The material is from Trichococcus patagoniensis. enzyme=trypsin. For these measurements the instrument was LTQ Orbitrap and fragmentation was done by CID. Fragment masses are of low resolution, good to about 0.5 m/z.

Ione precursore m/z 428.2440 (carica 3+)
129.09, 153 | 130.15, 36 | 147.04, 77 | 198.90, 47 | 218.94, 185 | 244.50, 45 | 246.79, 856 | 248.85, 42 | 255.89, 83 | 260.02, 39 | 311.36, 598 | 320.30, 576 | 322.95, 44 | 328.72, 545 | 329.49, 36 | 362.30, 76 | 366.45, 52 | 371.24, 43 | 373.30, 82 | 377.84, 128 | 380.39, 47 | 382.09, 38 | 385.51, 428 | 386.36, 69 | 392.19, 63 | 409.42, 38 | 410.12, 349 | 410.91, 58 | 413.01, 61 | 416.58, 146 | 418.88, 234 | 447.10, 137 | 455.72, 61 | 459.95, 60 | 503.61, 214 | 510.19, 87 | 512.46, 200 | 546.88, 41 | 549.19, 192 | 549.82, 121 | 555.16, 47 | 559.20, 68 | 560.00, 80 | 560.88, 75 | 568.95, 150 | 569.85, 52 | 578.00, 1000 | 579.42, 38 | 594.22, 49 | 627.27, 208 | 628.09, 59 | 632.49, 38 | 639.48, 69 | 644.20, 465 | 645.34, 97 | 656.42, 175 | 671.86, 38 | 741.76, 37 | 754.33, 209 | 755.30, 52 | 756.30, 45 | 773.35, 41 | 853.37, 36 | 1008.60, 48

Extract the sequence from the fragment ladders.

Precursor record: m/z 428.2440 | charge 3+ | neutral mass 1281.710 Da.

y series, C-terminal end first, starting from the mass of water plus a proton (19.018):
y1 147.04: +128.02 = K/Q
y2 260.02: +112.98 = L/I
y3 373.30: +113.28 = L/I
y4 510.19: +136.89 = H
y6 754.33: +244.14 = a gap, perhaps D + E, or F + P, or L/I + M, or M(+15.99) + P
y7 853.37: +99.04 = V
Last y -> MH+ (whole peptide): 429.35 = a gap that this step does not resolve

b series, reading in from the N-terminus, initial value a proton (1.007):
b ion 644.20: +643.19 = a gap that this step does not resolve
b ion 773.35: +129.15 = E

Between the cleavages of b 644.20 and y 754.33, by the precursor mass: 114.81 = D

From these steps alone: [429.35 Da]VDEHLL(K/Q). L is written for L/I.

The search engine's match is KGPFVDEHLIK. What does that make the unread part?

429.35: KGPF, 429.238 by calculation
Total: 1281.708 Da calculated, 1281.710 Da from the precursor.

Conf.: 0.99
Assigned peaks:
| m/z | ion |
|---|---|
| 147.04 | y1 |
| 260.02 | y2 |
| 373.30 | y3 |
| 510.19 | y4 |
| 320.30 | y5++ |
| 754.33 | y6 |
| 377.84 | y6++ |
| 853.37 | y7 |
| 549.19 | y9++ |
| 578.00 | y10++ |
| 385.51 | y10+++ |
| 644.20 | b6 |
| 773.35 | b7 |
| 455.72 | b8++ |
| 512.46 | b9++ |
| 129.09 | y1-H2O |
| 255.89 | y4++ or b5-H2O++ |
| 447.10 | b8-NH3++ or b8-H2O++ |
| 503.61 | b9-NH3++ or b9-H2O++ |
| 568.95 | b10++ or y10-H2O++ |
| 645.34 | b6 isotope |